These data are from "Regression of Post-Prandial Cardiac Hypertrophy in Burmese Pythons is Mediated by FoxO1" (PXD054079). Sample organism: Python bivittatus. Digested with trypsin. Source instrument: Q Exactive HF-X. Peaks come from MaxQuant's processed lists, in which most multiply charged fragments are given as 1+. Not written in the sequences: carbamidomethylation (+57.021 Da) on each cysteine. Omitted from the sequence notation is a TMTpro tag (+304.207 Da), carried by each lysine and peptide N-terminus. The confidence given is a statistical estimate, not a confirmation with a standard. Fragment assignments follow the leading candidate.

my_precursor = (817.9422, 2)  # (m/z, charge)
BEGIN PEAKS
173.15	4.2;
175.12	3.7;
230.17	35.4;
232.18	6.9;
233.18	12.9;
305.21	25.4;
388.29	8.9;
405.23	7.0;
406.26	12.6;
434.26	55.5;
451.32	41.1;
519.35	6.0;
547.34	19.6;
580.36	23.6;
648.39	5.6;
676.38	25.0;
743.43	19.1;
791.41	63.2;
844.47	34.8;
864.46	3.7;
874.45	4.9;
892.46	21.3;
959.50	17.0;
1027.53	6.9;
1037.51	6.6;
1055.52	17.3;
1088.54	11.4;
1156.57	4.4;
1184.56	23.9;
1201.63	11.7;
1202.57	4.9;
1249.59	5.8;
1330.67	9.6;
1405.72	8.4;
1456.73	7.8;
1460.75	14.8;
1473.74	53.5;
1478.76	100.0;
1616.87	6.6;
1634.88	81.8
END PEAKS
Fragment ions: cleaved tag at 305.21, a1 at 406.26, b1 at 434.26, y1 at 451.32, a2 at 519.35, b2 at 547.34, y2 at 580.36, a3 at 648.39, b3 at 676.38, y3 at 743.43, b4 at 791.41, y4 at 844.47, a5 at 864.46, b5-H2O at 874.45, b5 at 892.46, y5 at 959.50, a6 at 1027.53, b6-H2O at 1037.51, b6 at 1055.52, y6 at 1088.54, a7 at 1156.57, b7 at 1184.56, y7 at 1201.63, precursor at 1634.88
Peptide matches:
* ELEDTYEK - secure
Precursor mass error: +0.1 ppm | Explained intensity: 65% | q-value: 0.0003 | Protein match: Laminin subunit beta-1 isoform X1 (LAMB1, A0A9F2N2G9) | Residues: 1741-1748 | Organism: Python bivittatus | Residues whose order the peaks leave open: none